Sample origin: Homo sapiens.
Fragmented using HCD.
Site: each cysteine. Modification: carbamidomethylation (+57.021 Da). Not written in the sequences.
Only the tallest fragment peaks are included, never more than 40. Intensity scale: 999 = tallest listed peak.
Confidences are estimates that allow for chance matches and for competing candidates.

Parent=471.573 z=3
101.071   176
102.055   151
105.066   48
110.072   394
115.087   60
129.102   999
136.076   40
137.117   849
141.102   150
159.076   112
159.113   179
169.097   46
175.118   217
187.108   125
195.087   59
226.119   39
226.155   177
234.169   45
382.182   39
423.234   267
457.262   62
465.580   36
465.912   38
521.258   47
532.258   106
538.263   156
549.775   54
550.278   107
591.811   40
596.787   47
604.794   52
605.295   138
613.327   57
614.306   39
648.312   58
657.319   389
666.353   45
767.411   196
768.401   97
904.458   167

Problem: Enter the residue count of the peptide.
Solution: The peptide has 12 residues.

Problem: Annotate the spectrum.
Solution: 175.118: y1 +R, 423.234: y3 +FT, 538.263: y4 +D, 666.353: y5 +K, 767.411: y6 +T, 904.458: y7 +H, 521.258: y8^2 +H, 549.775: y9^2 +G, 657.319: y11^2 +SQ, 187.108: b2 +VS, 604.794: y10-18^2, 605.295: y10-17^2, 648.312: y11-18^2, 169.097: b2-18, 159.113: a2, 195.087: internal GH, 101.071: imm. Q, 110.072: imm. H

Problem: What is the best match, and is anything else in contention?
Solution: VSQGHHTKDFTR (99%)